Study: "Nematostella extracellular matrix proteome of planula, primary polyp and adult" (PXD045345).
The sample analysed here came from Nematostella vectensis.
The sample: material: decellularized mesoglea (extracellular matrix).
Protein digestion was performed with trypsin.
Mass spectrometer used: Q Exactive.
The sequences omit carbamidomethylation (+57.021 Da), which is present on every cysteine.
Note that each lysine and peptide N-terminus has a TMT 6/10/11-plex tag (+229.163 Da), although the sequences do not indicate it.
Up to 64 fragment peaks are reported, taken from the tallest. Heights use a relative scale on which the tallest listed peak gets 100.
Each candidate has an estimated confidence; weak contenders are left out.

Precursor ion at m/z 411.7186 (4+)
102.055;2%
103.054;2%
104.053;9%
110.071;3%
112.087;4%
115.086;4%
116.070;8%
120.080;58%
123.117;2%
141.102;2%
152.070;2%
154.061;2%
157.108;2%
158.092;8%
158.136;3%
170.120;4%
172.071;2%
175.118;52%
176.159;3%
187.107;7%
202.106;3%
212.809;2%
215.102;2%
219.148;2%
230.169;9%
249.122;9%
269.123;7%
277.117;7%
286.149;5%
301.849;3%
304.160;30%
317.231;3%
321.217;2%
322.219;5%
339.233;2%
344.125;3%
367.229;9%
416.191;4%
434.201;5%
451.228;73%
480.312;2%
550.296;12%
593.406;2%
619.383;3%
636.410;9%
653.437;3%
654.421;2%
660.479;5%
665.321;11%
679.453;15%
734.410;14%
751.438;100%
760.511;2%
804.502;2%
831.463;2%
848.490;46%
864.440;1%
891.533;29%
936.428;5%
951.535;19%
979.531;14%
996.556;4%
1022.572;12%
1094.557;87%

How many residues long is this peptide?
11 residues in total.

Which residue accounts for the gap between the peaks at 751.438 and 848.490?
Subtraction gives 97.052, which matches the residue mass of proline (P) (97.053).

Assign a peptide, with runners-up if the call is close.
HIRDPMDVFER (99%)

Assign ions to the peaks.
{"102.055": "imm. E", "104.053": "imm. M", "110.071": "imm. H", "112.087": "imm. R-NH3", "120.080": "imm. F", "157.108": "y1-H2O", "158.092": "y1-NH3", "175.118": "y1", "187.107": "int(DV-CO)", "212.809": "b3 3+", "215.102": "int(DV)", "230.169": "whole tag", "249.122": "int(FE-CO)", "277.117": "int(FE)", "286.149": "y2-H2O", "304.160": "y2", "339.233": "a1", "344.125": "int(DPM)", "367.229": "b1", "434.201": "y3-NH3", "451.228": "y3", "480.312": "b2", "550.296": "y4", "619.383": "b3-NH3", "636.410": "b3", "665.321": "y5", "734.410": "b4-NH3", "751.438": "b4", "831.463": "b5-NH3", "848.490": "b5", "951.535": "a6", "979.531": "b6", "1094.557": "b7"}

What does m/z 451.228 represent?
At m/z 451.228: y3, corresponding to the last 3 residues (FER), charge 1+.

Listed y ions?
y1, y2, y3, y4 and y5.

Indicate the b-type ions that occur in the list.
b1, b2, b3, b4, b5, b6 and b7.